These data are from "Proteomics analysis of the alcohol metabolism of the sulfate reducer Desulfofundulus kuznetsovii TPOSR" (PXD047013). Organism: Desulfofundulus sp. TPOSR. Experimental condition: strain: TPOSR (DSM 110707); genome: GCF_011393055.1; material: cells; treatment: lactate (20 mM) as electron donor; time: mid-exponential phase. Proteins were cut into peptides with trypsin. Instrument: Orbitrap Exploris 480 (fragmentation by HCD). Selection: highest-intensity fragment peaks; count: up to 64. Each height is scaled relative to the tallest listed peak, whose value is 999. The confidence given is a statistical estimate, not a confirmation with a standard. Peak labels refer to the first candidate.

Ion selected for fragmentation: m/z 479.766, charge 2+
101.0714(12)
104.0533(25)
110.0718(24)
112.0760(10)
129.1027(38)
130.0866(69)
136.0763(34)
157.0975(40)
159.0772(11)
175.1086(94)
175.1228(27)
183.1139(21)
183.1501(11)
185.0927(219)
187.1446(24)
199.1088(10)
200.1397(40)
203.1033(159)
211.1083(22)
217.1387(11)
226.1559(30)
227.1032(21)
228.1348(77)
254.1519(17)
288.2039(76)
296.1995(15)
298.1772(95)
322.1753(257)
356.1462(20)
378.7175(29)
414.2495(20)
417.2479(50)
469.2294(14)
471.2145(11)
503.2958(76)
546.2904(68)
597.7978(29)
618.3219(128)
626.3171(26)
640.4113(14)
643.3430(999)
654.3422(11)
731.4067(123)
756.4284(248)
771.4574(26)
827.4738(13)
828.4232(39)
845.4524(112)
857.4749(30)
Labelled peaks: 643.3430 [y5] | 322.1753 [y5(2+)] | 756.4284 [y6] | 185.0927 [b2-18] | 203.1033 [b2] | 298.1772 [b3-18] | 175.1086 [a2] | 288.2039 [y2] | 546.2904 [y4] | 417.2479 [y3] | 857.4749 [y7] | 378.7175 [y6(2+)] | 626.3171 [y5-17] | 227.1032 [internal PE] | 356.1462 [internal PEE] | 469.2294 [internal LPEE] | 199.1088 [internal PE-28]
Hits:
1. TTLPEELR - 65%
2. TTLPEEIR - 35%
Leucine and isoleucine cannot be told apart here.
Neutral mass: 957.517 Da